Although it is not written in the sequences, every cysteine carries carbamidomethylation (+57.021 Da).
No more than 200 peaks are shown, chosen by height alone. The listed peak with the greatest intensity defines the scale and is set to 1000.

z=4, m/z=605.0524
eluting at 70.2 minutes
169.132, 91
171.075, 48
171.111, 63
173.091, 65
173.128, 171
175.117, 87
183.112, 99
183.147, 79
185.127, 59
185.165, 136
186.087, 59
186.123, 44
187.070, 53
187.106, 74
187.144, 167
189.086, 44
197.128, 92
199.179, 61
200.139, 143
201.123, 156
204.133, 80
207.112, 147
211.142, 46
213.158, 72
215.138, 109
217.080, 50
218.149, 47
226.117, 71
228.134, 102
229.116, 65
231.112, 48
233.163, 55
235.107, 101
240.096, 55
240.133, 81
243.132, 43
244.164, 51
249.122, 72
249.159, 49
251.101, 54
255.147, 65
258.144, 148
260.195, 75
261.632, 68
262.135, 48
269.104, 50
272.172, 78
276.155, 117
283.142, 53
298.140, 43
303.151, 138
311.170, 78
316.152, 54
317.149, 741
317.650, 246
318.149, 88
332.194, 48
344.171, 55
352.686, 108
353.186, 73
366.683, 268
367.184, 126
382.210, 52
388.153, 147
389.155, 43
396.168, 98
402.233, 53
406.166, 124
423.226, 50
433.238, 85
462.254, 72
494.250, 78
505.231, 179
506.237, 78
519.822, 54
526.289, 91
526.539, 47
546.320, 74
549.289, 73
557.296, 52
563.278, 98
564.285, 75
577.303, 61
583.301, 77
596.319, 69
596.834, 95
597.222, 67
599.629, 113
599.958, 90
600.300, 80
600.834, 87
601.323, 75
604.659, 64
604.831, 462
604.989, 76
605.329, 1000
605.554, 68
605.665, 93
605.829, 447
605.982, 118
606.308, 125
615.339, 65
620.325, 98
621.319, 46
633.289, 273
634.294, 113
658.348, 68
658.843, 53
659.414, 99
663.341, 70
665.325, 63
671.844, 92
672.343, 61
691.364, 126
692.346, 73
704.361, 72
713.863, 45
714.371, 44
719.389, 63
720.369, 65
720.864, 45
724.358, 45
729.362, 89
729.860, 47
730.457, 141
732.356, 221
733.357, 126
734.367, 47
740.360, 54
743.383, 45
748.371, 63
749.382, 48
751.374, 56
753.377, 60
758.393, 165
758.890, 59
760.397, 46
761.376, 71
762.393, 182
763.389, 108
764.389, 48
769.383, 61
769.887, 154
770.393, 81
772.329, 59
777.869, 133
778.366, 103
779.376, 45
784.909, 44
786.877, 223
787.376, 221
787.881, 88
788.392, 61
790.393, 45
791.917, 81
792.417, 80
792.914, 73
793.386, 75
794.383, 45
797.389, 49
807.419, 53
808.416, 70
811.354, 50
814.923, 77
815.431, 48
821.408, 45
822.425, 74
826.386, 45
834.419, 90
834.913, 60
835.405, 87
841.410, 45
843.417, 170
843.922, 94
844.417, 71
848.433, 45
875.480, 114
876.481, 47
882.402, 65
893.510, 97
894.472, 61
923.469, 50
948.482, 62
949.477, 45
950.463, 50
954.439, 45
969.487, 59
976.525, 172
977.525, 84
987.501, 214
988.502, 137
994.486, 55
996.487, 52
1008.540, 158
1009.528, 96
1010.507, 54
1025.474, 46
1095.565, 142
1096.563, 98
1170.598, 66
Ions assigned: [(258.144, "y_2-H2O"), (269.104, "b_2"), (276.155, "y_2"), (298.140, "int(SVE-H2O)"), (316.152, "int(SVE)"), (317.149, "b_5 2+"), (317.650, "b_5 2+ isotope"), (318.149, "b_5 2+ 2nd isotope"), (366.683, "b_6 2+"), (367.184, "b_6 2+ isotope"), (388.153, "b_3-H2O"), (389.155, "b_3-H2O isotope"), (406.166, "b_3"), (423.226, "b_7 2+"), (462.254, "y_4"), (505.231, "b_4"), (506.237, "b_4 isotope"), (549.289, "y_5"), (557.296, "y_11 2+"), (620.325, "y_6"), (621.319, "y_13 2+"), (633.289, "b_5"), (634.294, "b_5 isotope"), (663.341, "y_14-NH3 2+"), (671.844, "y_14 2+"), (672.343, "y_14 2+ isotope"), (691.364, "y_7"), (704.361, "a_6"), (729.362, "y_15 2+"), (729.860, "y_15 2+ isotope"), (732.356, "b_6"), (733.357, "b_6 isotope"), (734.367, "b_6 2nd isotope"), (762.393, "y_8"), (777.869, "y_16-H2O 2+"), (778.366, "y_16-H2O 2+ isotope"), (786.877, "y_16 2+"), (787.376, "y_16 2+ isotope"), (787.881, "y_16 2+ 2nd isotope"), (834.419, "y_17-H2O 2+"), (843.417, "y_17 2+"), (843.922, "y_17 2+ isotope"), (844.417, "y_17 2+ 2nd isotope"), (875.480, "y_9"), (876.481, "y_9 isotope"), (976.525, "y_10"), (977.525, "y_10 isotope"), (1095.565, "y_11-H2O"), (1096.563, "y_11-H2O isotope"), (1170.598, "y_12")]
Proposed sequence: HMHVQVIDDTAGHTLAAASSVEK
Match probability: 99%
Modified residues: none; Monoisotopic mass: 2416.1805 Da; Precursor mass error: -0.0 ppm; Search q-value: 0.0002; Order not fixed by the main ion series: H1-M2, S20-V21, E22-K23

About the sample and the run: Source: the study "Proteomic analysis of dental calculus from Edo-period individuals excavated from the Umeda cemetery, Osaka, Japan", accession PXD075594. The sample: organism: Homo sapiens; material: dental calculus (archaeological). The proteins were cleaved with trypsin. How were the spectra acquired? On Q Exactive Plus, using HCD.